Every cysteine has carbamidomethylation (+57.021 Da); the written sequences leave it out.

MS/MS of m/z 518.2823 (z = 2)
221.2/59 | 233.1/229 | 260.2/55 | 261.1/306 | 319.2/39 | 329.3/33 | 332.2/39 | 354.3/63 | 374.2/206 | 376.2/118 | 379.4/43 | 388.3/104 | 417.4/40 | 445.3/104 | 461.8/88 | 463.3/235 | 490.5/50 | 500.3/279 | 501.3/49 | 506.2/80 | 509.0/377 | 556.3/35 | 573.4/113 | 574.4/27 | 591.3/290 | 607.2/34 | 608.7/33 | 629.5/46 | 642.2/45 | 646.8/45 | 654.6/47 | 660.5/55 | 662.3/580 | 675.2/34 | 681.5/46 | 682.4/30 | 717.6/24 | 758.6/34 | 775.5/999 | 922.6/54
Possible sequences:
1. IFLAQSGGSR (confidence 99%)
Mods: none | Calculated monoisotopic mass: 1034.5509 Da | Precursor mass error: -0.8 ppm | Backbone bonds with an ion: 7 of 9 | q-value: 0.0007 | Neutral mass: 1034.550 Da
Ion assignments: {"y3": 319.2, "y4": 376.2, "y5": 463.3, "y6": 591.3, "y7": 662.3, "y8": 775.5, "y8++": 388.3, "y9": 922.6, "y9++": 461.8, "b2": 261.1, "b3": 374.2, "b4": 445.3, "b5": 573.4, "b6": 660.5, "b7": 717.6, "b5-NH3": 556.3, "a2": 233.1, "a4": 417.4, "precursor-H2O++": 509.0}

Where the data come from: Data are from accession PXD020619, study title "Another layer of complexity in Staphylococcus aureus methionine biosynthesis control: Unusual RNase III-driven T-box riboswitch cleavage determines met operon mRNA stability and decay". The sample under study is from Staphylococcus aureus subsp. aureus str. Newman. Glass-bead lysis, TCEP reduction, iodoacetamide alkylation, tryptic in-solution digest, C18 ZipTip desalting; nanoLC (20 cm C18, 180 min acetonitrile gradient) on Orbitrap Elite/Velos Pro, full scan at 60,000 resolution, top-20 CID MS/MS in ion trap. Sample conditions: strain: Newman; material: cells; medium: chemically defined medium without methionine; treatment: methionine addition after methionine deprivation; dose: 10 mM methionine. Enzyme: trypsin. Low-resolution MS/MS; allow 0.5 m/z on fragment masses.